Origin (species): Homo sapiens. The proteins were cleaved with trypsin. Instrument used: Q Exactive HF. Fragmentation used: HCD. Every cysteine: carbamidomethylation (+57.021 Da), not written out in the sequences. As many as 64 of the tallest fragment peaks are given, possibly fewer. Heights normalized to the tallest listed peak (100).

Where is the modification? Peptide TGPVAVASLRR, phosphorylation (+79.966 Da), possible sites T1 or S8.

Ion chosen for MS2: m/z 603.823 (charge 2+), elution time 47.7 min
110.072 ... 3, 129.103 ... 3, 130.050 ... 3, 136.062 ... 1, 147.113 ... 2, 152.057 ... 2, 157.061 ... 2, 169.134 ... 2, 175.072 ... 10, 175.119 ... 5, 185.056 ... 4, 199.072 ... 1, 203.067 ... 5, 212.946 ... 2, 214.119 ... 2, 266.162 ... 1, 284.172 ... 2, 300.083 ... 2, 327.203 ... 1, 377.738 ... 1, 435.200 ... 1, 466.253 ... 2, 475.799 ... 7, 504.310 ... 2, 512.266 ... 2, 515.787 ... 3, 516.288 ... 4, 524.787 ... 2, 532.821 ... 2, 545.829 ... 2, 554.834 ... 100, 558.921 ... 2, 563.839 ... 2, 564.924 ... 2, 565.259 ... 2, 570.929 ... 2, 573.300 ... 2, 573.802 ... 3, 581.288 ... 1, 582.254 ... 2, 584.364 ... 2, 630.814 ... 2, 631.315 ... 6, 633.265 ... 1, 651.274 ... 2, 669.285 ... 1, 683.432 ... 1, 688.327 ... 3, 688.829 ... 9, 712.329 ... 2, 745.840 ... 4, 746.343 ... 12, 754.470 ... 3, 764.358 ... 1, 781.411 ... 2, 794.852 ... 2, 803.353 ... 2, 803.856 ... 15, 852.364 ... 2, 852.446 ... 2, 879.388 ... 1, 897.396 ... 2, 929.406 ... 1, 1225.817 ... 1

For y9 2+ at 524.787, y6 at 781.411 and y7 at 852.446, S8 gives a match and placement on T1 gives none. The site is S8: TGPVAVAS(ph)LRR.

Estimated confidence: 99%
Ions assigned: y1 +R 175.12, y6 781.41, y7 +A 852.45, y9 2+ +PV 524.79, y5-H3PO4 584.36, y6-H3PO4 683.43, y7-H3PO4 754.47, y7-H3PO4 2+ 377.74, y9-H3PO4 2+ 475.80, y9-H2O 2+ 515.79, y10-H3PO4 2+ 504.31, precursor-H3PO4 2+ 554.83